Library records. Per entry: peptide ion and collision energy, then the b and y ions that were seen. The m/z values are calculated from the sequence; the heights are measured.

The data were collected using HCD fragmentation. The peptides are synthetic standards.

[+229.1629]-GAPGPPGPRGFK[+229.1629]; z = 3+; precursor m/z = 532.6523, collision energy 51
<pre>
512.303,100 "b4+"
358.229,70 "b2+"
287.192,43 "b1+"
580.366,19 "y3+"
376.276,13 "y1+"
455.282,11 "b3+"
523.344,6 "y2+"
619.864,4 "y10++"
120.081,3 "immonium F"
763.430,3 "b7+"
494.301,2 "y7++"
609.356,2 "b5+"
987.594,2 "y7+"
508.796,1 "b9++"
542.827,1 "y8++"
</pre>

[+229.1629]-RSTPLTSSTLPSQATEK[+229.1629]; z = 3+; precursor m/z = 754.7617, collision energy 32
<pre>
989.547,100 "y7+"
580.827,67 "b9++"
637.369,47 "b10++"
495.277,45 "y7++"
606.366,42 "y3+"
677.403,41 "y4+"
1273.731,27 "b10+"
376.276,24 "y1+"
505.318,21 "y2+"
892.494,20 "y6+"
1160.647,15 "b9+"
530.303,14 "b8++"
805.462,12 "y5+"
793.441,9 "b13++"
551.819,8 "y8++"
729.412,6 "b12++"
828.960,6 "b14++"
685.896,5 "b11++"
1102.631,5 "y8+"
392.748,3 "b5++"
403.234,3 "y5++"
443.271,3 "b6++"
574.351,3 "b3+"
885.536,3 "b6+"
1059.600,3 "b8+"
602.343,2 "y9++"
879.483,2 "b15++"
944.005,2 "b16++"
1203.678,2 "y9+"
</pre>

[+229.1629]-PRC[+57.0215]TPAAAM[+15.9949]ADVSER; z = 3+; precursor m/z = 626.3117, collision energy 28
<pre>
490.262,100 "y4+"
492.268,90 "b7++"
175.119,73 "y1+"
527.787,72 "b8++"
456.750,65 "b6++"
676.326,63 "y6+"
694.337,51 "b11++"
601.305,26 "b9++"
372.705,21 "b4++"
983.529,19 "b7+"
823.361,18 "y7+"
912.492,17 "b6+"
391.194,16 "y3+"
894.399,16 "y8+"
1054.567,15 "b8+"
851.908,14 "b14++"
617.790,12 "y12++"
965.436,11 "y9+"
636.823,9 "b10++"
322.181,8 "b3++"
421.231,7 "b5++"
743.871,7 "b12++"
787.387,7 "b13++"
1036.473,6 "y10+"
1133.526,6 "y11+"
242.166,5 "b2++"
304.162,5 "y2+"
567.266,5 "y11++"
412.184,4 "y7++"
447.703,3 "y8++"
841.455,3 "b5+"
</pre>

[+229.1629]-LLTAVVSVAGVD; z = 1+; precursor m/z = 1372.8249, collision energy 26
<pre>
826.560,100 "b6+"
1083.698,99 "b9+"
1239.787,85 "b11+"
727.492,63 "b5+"
913.592,53 "b7+"
1140.719,53 "b10+"
1012.660,34 "b8+"
628.423,19 "b4+"
456.338,7 "b2+"
557.386,7 "b3+"
</pre>

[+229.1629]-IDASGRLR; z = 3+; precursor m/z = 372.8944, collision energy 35
<pre>
330.201,100 "y6++"
458.281,70 "b2+"
175.119,42 "y1+"
529.318,16 "b3+"
343.254,15 "b1+"
415.240,14 "b6++"
387.714,12 "y7++"
288.203,10 "y2+"
294.682,4 "y5++"
501.326,4 "y4+"
251.166,3 "y4++"
588.358,3 "y5+"
659.395,2 "y6+"
673.372,2 "b5+"
774.422,2 "y7+"
222.656,1 "y3++"
</pre>

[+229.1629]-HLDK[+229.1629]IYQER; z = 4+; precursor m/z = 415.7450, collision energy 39
<pre>
367.229,100 "b1+"
298.174,97 "b3++"
476.803,62 "b4++"
595.283,34 "y4+"
175.119,32 "y1+"
432.220,31 "y3+"
318.204,22 "b4+++"
533.316,19 "y6++"
184.118,18 "b1++"
304.162,12 "y2+"
590.830,12 "y7++"
480.313,7 "b2+"
708.367,7 "y5+"
240.660,4 "b2++"
647.372,3 "y8++"
355.899,2 "b5+++"
</pre>

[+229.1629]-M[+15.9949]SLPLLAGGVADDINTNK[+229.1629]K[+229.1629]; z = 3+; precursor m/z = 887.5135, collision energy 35
<pre>
588.379,100 "y6++"
1042.609,100 "y16++"
577.322,81 "b3+"
645.893,74 "y7++"
1062.667,67 "y5+"
787.459,59 "b5+"
880.999,59 "y13++"
376.276,56 "y1+"
845.480,52 "y12++"
464.238,48 "b2+"
1476.842,48 "y9+"
937.541,37 "y14++"
1689.954,37 "y12+"
1290.778,33 "y7+"
738.925,30 "y9++"
847.577,30 "y3+"
948.624,30 "y4+"
1175.751,30 "y6+"
1405.805,30 "y8+"
1760.991,30 "y13+"
377.206,26 "b1+"
531.837,26 "y5++"
733.534,22 "y2+"
788.459,22 "y10++"
816.970,22 "y11++"
900.543,22 "b6+"
474.816,19 "y4++"
1085.623,19 "b9+"
1184.691,19 "b10+"
367.270,15 "y2++"
703.406,15 "y8++"
971.580,15 "b7+"
1099.151,15 "y17++"
424.292,11 "y3++"
1142.667,11 "y18++"
1632.932,11 "y11+"
994.083,7 "y15++"
1028.601,7 "b8+"
1485.782,7 "b13+"
1575.911,7 "y10+"
674.374,4 "b4+"
1370.755,4 "b12+"
1874.075,4 "y14+"
</pre>

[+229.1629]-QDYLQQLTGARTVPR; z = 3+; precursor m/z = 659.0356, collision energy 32
<pre>
473.256,100 "b2+"
636.319,80 "b3+"
751.926,79 "y13++"
749.403,68 "b4+"
175.119,44 "y1+"
877.462,32 "b5+"
272.172,27 "y2+"
358.229,26 "b1+"
809.439,24 "y14++"
852.468,18 "b13++"
1005.520,18 "b6+"
472.288,15 "y4+"
900.994,15 "b14++"
613.852,12 "y11++"
670.394,11 "y12++"
802.933,10 "b12++"
371.240,9 "y3+"
429.251,7 "y8++"
857.495,7 "y8+"
549.823,5 "y10++"
378.727,4 "y7++"
485.793,4 "y9++"
</pre>

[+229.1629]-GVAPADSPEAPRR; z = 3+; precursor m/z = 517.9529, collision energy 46
<pre>
457.297,100 "b3+"
386.260,57 "b2+"
175.119,38 "y1+"
287.192,23 "b1+"
740.414,19 "b6+"
250.159,17 "y4++"
406.722,15 "y7++"
363.206,12 "y6++"
625.387,8 "b5+"
428.273,6 "y3+"
499.310,6 "y4+"
214.640,4 "y3++"
628.353,4 "y5+"
725.405,4 "y6+"
554.350,3 "b4+"
812.437,3 "y7+"
827.446,3 "b7+"
548.281,2 "y10++"
314.680,1 "y5++"
</pre>